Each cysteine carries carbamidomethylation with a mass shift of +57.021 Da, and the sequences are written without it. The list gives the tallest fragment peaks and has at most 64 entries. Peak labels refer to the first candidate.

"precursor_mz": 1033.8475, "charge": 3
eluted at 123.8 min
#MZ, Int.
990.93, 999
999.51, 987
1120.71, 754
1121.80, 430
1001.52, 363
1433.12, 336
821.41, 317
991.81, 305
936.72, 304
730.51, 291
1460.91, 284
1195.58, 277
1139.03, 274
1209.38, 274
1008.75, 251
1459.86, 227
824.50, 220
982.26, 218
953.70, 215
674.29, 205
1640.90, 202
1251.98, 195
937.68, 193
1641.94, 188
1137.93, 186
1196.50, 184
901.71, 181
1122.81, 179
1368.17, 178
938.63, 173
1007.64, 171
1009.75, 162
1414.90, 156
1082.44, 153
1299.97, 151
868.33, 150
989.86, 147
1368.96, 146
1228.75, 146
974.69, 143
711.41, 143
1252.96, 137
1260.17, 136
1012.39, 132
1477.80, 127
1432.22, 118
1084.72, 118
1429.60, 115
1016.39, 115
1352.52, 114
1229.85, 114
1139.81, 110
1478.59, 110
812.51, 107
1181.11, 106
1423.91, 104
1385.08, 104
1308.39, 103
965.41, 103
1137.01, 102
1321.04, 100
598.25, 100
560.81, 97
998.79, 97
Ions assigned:
- 598.25: y_5
- 711.41: y_6 +I
- 824.50: y_7 +I
- 1084.72: y_9 +FL
- 1228.75: y_11 +GS
- 1414.90: y_13 +DA
- 1640.90: y_15 +PE
- 990.93: y_18(2+) +PEL
- 1429.60: y_25(2+)
- 1007.64: b_8
- 1120.71: b_9 +I
- 560.81: b_9(2+)
- 1459.86: b_12 +PEL
- 730.51: b_12(2+)
- 936.72: b_16(2+)
- 1008.75: b_18(2+) +GS
- 1082.44: b_19(2+) +F
- 1251.98: b_22(2+) +LII
- 999.51: b_18-H2O(2+)
- 1121.80: b_9+i
- 1229.85: y_11+i
- 1641.94: y_15+i
Proposed sequence: LEHQDRIDIPELPEDAGSFLIIHQGEQ, very strong
PTMs: none | Precursor error: -3.3 ppm | Share of listed intensity explained: 47% | Bonds covered: 11 of 26

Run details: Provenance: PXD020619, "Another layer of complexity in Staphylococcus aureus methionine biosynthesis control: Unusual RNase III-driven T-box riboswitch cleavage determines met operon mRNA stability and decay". Sample species: Staphylococcus aureus subsp. aureus str. Newman. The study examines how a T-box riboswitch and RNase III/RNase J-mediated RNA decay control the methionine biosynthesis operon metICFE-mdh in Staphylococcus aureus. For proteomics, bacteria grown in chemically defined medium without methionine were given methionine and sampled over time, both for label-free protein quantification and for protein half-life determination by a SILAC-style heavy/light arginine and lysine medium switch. The sample: strain: Newman; material: cells; medium: chemically defined medium without methionine; treatment: methionine addition after methionine deprivation; dose: 10 mM methionine; time: 60 min after methionine addition; method: Orbitrap Elite, label-free. Protease used: trypsin. Ion dissociation was performed by CID. Expect fragment mass errors of up to 0.5 m/z.